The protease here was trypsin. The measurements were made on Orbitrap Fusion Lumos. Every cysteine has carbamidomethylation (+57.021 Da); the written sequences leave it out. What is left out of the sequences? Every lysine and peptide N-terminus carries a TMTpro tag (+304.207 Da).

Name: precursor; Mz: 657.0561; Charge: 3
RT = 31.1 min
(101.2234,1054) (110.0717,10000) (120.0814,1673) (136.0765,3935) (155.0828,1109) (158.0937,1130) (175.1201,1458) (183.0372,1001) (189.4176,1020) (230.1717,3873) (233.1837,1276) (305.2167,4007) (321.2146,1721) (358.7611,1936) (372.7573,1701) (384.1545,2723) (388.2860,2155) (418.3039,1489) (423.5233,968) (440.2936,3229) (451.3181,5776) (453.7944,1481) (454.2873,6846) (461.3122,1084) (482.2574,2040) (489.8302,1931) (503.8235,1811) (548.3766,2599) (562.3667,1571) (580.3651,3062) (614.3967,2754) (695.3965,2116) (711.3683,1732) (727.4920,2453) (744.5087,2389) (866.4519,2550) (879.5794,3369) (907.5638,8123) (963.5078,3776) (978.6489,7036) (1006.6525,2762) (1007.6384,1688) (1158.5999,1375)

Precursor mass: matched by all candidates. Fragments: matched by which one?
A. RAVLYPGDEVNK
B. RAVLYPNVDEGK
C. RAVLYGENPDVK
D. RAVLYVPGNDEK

RAVLYVPGNDEK (D). Ion matches (b and y): 6 for A, 6 for B, 6 for C and 13 for D.

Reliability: high
Peak annotations:
imm. Y 136.0765
int PG 155.0828
whole tag 305.2167
b4++ 372.7573
int PGND 384.1545
y1 451.3181
b5++ 454.2873
b1 461.3122
y6++ 482.2574
b6++ 503.8235
y2 580.3651
b3-NH3 614.3967
y3 695.3965
b4-NH3 727.4920
b4 744.5087
y5 866.4519
a5 879.5794
b5 907.5638
y6 963.5078
a6 978.6489
b6 1006.6525